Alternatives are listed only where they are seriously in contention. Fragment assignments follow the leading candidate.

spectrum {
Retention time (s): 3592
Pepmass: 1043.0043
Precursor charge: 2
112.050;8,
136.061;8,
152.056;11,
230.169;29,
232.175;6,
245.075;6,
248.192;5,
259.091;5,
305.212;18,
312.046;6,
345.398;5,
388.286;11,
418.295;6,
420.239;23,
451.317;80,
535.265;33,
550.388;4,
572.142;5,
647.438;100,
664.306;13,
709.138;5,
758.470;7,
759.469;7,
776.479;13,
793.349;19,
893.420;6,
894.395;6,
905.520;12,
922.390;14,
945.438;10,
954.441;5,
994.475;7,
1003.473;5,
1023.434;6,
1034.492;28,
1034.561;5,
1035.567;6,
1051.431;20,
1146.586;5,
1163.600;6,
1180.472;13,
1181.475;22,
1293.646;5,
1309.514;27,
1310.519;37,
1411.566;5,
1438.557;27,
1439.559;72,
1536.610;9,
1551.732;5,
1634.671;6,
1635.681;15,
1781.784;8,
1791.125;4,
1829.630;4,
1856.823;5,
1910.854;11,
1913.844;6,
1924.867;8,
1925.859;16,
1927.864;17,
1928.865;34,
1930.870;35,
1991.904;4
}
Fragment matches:
ion	m/z
internal DE	245.075
internal EE	259.091
whole tag	305.212
b1	420.239
y1	451.317
b2	535.265
y2	550.388
y3	647.438
b3	664.306
y4-18	758.470
y4	776.479
b4	793.349
a5	894.395
y5	905.520
b5	922.390
a6	1023.434
precursor-17^2+	1034.492
y6	1034.561
y6 isotope	1035.567
b6	1051.431
y7-17	1146.586
y7	1163.600
b7	1180.472
b8	1309.514
b8 isotope	1310.519
b9	1438.557
b11	1634.671
Match: (tmtpro)-DDEEEEEEEPVK(tmtpro)
Assignment confidence: high, 99%
Theoretical neutral mass: 2083.9930 Da
Error: +0.5 ppm
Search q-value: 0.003
Order taken from the database: none

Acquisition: Experimental condition: fraction: 1. Proteins were proteolysed with trypsin. The data were collected using HCD fragmentation.